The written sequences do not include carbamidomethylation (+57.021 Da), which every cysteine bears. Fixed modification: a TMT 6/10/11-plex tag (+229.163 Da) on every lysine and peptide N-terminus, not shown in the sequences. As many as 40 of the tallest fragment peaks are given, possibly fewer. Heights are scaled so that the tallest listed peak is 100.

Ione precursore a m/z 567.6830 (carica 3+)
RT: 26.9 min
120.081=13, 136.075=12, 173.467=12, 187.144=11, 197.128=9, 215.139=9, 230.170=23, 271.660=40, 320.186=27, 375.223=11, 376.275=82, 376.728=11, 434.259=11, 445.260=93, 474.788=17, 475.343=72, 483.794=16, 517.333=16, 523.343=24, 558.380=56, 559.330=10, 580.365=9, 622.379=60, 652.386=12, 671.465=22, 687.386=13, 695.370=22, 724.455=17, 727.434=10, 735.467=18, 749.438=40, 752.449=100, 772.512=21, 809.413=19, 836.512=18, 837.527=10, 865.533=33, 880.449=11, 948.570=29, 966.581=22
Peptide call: SQPPLLTLM(+15.99)VK (0.99)
Formula: C72[13C]8H139N15[15N]2O20S; Bonds covered: 8 of 10; Protein's organism: Chaetomium thermophilum; Neutral mass: 1700.027 Da
Peaks accounted for: internal LT-28 187.144; internal LT-18 197.128; internal LT 215.139; tag ion 230.170; y1 376.275; b2 445.260; y2 475.343; y3-64 558.380; y8(2+) 580.365; y3 622.379; y4-64 671.465; a5 724.455; y4 735.467; b5 752.449; y5-64 772.512; y5 836.512; b6 865.533; b7-18 948.570; b7 966.581

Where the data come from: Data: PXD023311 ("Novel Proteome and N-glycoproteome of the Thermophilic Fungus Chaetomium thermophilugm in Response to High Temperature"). The analysed material came from Thermochaetoides thermophila. enzyme=trypsin. MS/MS on Q Exactive Plus, fragmentation by HCD.